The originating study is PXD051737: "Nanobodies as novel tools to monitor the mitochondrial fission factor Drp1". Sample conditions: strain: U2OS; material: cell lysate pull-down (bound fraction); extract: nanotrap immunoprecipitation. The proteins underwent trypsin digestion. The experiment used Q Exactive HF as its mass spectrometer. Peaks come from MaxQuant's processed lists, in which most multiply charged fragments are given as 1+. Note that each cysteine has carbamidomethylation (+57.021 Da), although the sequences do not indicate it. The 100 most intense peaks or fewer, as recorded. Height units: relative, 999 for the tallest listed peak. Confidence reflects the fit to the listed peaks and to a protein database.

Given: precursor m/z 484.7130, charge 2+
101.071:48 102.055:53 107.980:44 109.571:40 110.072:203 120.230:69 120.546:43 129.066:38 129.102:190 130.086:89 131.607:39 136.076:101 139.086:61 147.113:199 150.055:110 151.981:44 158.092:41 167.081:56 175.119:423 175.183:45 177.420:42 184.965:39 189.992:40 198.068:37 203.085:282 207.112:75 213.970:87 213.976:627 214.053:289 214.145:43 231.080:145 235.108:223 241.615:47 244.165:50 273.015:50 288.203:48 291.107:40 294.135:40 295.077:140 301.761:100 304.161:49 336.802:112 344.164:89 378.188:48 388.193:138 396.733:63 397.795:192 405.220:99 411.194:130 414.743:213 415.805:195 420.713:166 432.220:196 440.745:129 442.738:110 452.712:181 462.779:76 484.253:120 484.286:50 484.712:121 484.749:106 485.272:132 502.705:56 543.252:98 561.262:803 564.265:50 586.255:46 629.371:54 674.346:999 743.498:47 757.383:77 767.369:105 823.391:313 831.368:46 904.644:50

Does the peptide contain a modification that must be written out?
Yes. Present: oxidation on M1 and oxidation on M2.

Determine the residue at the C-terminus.
Arginine, written R.

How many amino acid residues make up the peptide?
Residue count: 7.

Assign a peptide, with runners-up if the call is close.
M(ox)M(ox)LEQER
Conf.: 0.99

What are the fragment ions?
101.07 (Imm-Q), 102.06 (Imm-E), 158.09 (y1-NH3), 175.12 (y1), 231.08 (b2-CH4SO), 295.08 (b2), 304.16 (y2), 344.16 (b3-CH4SO), 411.19 (y6^2), 432.22 (y3), 452.71 (prec-CH4SO^2), 484.71 (prec^2), 543.25 (y4-H2O), 561.26 (y4), 674.35 (y5), 757.38 (y6-CH4SO)

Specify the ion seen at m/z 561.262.
The annotation at m/z 561.262 is y4, which stands for the last 4 residues (EQER), charge 1+.

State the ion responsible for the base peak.
Ion: y5. m/z: 674.346. Corresponds to the last 5 residues (LEQER), charge 1+.

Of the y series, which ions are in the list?
y1, y2, y3, y4, y5 and y6.